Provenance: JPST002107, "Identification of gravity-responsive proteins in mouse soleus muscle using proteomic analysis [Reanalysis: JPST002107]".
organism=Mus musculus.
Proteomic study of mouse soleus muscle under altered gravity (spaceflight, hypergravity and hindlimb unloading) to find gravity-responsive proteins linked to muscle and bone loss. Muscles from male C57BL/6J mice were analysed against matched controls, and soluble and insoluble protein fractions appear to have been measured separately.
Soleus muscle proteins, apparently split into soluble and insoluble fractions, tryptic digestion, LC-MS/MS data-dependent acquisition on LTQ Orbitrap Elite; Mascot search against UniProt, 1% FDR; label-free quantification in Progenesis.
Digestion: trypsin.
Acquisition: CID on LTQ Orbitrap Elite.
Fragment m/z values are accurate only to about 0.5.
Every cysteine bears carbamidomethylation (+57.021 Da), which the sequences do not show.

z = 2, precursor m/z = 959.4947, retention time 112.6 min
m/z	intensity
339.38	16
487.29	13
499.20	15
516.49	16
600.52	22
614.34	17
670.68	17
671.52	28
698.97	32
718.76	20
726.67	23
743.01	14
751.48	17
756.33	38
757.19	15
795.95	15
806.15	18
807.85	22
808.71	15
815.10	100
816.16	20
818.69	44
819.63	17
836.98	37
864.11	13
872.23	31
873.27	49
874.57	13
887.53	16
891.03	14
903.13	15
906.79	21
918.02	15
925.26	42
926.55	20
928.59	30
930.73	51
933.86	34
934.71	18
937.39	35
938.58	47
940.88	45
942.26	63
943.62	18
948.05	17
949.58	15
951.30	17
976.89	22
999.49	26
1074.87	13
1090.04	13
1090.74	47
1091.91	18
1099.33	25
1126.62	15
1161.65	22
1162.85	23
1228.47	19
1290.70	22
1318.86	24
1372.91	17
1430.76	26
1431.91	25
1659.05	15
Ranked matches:
  (carb)-MDPLQEANGTFALNLLK (prob. 85%)
  none of these (prob. 15%)
PTMs: carbamylation on the N-terminus | Molecular formula: C84H136N22O27S | Calculated mass: 1916.9666 Da | Precursor error: +4.3 ppm | Matched intensity: 30% | Bonds covered: 11 of 16 | Measured neutral mass: 1916.975 Da
Ion assignments: 487.29 y4; 600.52 y5; 671.52 y6; 815.10 y15(2+); 818.69 y7; 819.63 y7 isotope; 942.26 b8; 976.89 y9; 999.49 b9; 1090.74 y10; 1091.91 y10 isotope; 1161.65 y11; 1290.70 y12; 1318.86 b12; 1659.05 b15